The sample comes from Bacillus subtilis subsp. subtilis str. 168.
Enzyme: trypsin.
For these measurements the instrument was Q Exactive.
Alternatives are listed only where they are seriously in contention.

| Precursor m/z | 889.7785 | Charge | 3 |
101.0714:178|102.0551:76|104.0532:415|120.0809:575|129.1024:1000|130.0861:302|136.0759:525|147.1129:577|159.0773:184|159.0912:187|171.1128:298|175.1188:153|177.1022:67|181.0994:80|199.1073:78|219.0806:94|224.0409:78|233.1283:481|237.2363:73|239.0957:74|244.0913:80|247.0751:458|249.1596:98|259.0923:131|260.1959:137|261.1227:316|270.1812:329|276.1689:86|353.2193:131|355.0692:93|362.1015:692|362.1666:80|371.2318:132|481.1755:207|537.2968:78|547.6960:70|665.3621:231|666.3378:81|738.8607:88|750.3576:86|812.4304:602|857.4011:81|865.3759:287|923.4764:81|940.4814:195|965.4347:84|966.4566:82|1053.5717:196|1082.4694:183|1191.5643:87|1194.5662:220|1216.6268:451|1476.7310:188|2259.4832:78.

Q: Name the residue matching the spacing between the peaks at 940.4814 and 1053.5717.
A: The residue mass of leucine or isoleucine (L/I) is 113.0841, which matches the gap of 113.0903.

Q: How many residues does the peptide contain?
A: Length: 21 residues.

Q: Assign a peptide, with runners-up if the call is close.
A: MDDFKLDKPTPYYLQFYNQLK, 0.99

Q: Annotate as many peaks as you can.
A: 129.10 y1-18, 362.10 b3, 812.43 y6, 147.11 y1, 120.08 imm. F, 136.08 imm. Y, 233.13 int(PY-28), 247.08 b2, 1216.63 y9, 104.05 imm. M, 261.12 int(PY), 130.09 y1-17, 171.11 int(PT-28), 865.38 b7, 665.36 y5, 1053.57 y8, 940.48 y7, 101.07 imm. Q, 260.20 y2, 371.23 y3-17, 219.08 a2, 1191.56 b10, 276.17 int(FK), 750.36 b6, 199.11 int(PT)

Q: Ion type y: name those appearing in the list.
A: y1, y2, y5, y6, y7, y8 and y9.

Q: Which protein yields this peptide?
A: Uncharacterized HTH-type transcriptional regulator YdhC (ydhC, O05494), residues 1 to 21.

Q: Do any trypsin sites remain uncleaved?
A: 1; cleavage was missed after K5.

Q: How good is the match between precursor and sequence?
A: By calculation the m/z is 889.7770, which means an error of +1.7 ppm.